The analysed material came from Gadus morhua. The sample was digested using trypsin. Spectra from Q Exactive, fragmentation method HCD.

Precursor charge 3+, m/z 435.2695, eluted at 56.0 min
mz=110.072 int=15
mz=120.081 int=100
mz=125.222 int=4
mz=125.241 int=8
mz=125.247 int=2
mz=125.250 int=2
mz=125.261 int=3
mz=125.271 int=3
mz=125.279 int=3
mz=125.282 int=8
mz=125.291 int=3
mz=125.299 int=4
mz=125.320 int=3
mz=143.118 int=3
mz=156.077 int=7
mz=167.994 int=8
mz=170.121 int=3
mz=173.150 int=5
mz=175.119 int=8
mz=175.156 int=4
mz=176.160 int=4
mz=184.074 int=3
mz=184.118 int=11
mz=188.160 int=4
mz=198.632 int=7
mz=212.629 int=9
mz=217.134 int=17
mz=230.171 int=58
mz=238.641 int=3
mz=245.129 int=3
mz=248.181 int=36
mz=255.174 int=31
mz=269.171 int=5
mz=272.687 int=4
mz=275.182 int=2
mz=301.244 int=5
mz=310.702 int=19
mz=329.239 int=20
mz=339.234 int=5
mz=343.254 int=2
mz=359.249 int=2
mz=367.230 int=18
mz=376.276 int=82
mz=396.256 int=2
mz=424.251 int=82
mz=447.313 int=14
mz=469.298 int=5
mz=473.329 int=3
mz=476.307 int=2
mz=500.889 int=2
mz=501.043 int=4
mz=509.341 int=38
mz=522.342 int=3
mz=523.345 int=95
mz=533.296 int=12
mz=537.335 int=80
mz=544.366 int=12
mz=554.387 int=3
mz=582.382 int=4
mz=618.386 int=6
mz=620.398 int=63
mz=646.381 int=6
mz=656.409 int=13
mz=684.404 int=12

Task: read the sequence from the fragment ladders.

Precursor: m/z 435.2695; charge: 3+; neutral mass: 1302.787 Da.

y ions in order from the C-terminus, measured from water plus a proton (19.018):
y1 376.276: +357.258 = K(+229.16)
y2 523.345: +147.069 = F
y3 620.398: +97.053 = P
Going from the last y ion to the whole peptide (MH+): 683.40 = an open gap

b fragments, read from the N-terminus, starting with one proton (1.007):
b1 367.230: +366.223 = H with the terminal +229.16
b2 424.251: +57.021 = G
b3 537.335: +113.084 = L/I
b4 684.404: +147.069 = F
Subtract the last b ion from the whole peptide (MH+, less water): 601.38 = an open gap

Sequence matched: [TMT6plex]-HGLFPFK[TMT6plex] (theoretical mass 1302.785 Da). The masses do not tell L from I, so that choice is not read from the ladders.

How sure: 0.95
Interpreted peaks:
mz,ion
376.276,y1
523.345,y2
620.398,y3
310.702,y3²⁺
367.230,b1
184.118,b1²⁺
424.251,b2
212.629,b2²⁺
537.335,b3
269.171,b3²⁺
684.404,b4
359.249,y1-NH3
339.234,a1
396.256,a2
509.341,a3
656.409,a4
217.134,internal FP-CO
245.129,internal FP
110.072,H immonium
120.081,F immonium
230.171,cleaved tag